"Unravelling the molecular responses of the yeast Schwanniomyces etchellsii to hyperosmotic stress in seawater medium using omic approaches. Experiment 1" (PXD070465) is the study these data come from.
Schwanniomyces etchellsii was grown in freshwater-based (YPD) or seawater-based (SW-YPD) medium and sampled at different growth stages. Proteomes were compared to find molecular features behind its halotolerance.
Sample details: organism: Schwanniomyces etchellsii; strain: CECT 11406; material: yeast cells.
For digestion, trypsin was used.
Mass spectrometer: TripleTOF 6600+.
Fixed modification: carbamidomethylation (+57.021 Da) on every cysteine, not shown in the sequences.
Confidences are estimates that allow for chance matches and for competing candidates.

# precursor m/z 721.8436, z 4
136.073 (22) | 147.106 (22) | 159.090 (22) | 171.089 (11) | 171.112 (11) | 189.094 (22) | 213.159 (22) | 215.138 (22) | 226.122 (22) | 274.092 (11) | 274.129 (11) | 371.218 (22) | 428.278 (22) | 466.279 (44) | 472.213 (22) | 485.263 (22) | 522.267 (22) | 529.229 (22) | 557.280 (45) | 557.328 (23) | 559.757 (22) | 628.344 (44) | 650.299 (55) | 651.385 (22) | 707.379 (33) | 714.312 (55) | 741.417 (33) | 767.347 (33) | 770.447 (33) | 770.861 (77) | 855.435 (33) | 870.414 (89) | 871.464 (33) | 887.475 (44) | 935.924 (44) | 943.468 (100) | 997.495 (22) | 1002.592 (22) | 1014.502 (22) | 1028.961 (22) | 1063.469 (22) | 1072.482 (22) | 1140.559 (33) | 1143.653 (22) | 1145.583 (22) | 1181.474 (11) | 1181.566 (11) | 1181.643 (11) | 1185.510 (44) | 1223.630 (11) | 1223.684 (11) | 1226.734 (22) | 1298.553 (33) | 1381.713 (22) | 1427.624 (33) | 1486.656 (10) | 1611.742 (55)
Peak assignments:
m/z 466.279: y3
m/z 1185.510: y10
m/z 1427.624: y12
m/z 714.312: y12²⁺
m/z 770.861: y13²⁺
m/z 1611.742: y14
m/z 870.414: y15²⁺
m/z 935.924: y16²⁺
m/z 1028.961: y18²⁺
m/z 1072.482: y19²⁺
m/z 741.417: b7
m/z 371.218: b7²⁺
m/z 943.468: b9
m/z 1014.502: b10
m/z 1063.469: y19-H2O²⁺
m/z 226.122: b2-H2O
m/z 997.495: b10-NH3
m/z 485.263: internal-LEIE
m/z 136.073: Y immonium
Proposed peptide: DKIEAALSDAMQALEIEDSSADDYRK
Confidence in the match: probable
Other candidates: -
Explained intensity: 46% | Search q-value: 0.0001 | Measured neutral mass: 2883.345 Da